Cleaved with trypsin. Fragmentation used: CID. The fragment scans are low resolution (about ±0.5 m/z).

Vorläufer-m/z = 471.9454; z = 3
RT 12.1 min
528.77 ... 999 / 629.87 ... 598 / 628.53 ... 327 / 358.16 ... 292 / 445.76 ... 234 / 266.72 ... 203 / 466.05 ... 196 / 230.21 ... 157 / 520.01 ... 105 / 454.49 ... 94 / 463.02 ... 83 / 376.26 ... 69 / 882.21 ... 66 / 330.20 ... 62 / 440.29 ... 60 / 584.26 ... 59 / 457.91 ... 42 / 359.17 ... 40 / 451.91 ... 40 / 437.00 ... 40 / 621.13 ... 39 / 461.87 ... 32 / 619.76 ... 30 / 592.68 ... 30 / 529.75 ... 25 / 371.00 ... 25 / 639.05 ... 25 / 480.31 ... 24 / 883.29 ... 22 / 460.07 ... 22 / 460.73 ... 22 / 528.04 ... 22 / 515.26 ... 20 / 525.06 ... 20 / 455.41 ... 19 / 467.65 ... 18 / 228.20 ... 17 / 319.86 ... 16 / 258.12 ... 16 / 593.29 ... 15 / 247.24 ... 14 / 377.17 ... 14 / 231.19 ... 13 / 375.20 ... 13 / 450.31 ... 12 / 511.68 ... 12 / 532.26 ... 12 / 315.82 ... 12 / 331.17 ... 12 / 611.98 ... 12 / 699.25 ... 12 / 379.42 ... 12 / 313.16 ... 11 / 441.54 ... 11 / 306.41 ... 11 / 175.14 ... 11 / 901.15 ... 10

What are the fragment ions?
376.26 -> y1 +K[TMT6plex], 266.72 -> y2^2 +R, 480.31 -> y6^2, 528.77 -> y7^2 +P, 358.16 -> b1 +[TMT6plex]-Q, 882.21 -> b6, 515.26 -> y2-NH3, 330.20 -> a1, 520.01 -> b7^2 or y7-H2O^2, 466.05 -> prec-H2O^3, 377.17 -> y1 isotope, 883.29 -> b6 isotope

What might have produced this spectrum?
[TMT6plex]-QPPSQDRK[TMT6plex]
Confidence: firm, 98%

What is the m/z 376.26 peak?
The identity of the m/z 376.26 peak is y1: the last residue (K), charge 1+.

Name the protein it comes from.
CUGBP Elav-like family member 4 (Celf4, Q7TSY6), residues 146 to 153.

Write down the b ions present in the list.
b1 and b6.

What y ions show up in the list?
y1, y2, y6 and y7.